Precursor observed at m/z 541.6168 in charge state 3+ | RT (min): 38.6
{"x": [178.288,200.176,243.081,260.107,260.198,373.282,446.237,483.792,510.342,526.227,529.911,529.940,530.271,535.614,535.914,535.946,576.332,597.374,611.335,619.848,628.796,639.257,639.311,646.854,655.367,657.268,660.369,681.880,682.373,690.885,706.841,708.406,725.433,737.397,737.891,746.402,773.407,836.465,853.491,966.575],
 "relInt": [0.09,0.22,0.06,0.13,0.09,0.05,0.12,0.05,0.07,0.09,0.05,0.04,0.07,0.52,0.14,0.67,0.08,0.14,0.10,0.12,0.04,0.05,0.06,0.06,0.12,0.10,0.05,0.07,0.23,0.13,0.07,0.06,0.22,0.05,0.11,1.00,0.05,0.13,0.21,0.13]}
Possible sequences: none found
Measured neutral mass: 1621.829 Da

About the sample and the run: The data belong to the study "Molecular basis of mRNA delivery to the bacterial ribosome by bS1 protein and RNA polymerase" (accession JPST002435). The sample was prepared from Escherichia coli. Conditions of this sample: fraction: peptide SEC fraction 10. Protein digestion was performed with trypsin. MS instrument: Orbitrap Fusion Lumos | fragmentation: HCD.